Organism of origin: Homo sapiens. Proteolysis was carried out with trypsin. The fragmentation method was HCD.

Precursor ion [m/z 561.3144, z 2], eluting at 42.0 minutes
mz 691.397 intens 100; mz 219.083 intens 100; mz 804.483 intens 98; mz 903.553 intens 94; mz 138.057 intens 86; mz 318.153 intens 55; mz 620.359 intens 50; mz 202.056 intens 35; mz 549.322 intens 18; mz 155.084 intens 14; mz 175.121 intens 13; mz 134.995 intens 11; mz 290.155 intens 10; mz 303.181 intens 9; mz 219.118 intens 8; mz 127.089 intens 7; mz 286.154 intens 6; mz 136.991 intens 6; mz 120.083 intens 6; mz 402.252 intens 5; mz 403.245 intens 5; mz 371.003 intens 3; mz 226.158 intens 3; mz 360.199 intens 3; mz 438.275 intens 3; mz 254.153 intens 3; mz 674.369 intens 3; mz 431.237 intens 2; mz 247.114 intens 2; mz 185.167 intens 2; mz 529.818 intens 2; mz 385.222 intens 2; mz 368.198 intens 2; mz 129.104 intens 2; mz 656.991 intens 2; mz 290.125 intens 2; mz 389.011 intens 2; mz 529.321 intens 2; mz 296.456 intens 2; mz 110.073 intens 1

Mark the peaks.
175.12	y1
303.18	y2
402.25	y3
549.32	y4
620.36	y5
691.40	y6
804.48	y7
903.55	y8
219.08	b2
318.15	b3
431.24	b4
286.15	y2-NH3
385.22	y3-NH3
674.37	y6-NH3
155.08	b2-CH4SO
254.15	b3-CH4SO
438.28	b5-CH4SO
290.16	a3
403.25	a4
529.32	p-CH4SO^2
219.12	int. AF
247.11	int. M(ox)V
360.20	int. M(ox)VL
120.08	immonium F
529.82	p-CH4SO^2+i

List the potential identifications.
  AM(ox)VLAAFVQR - 99%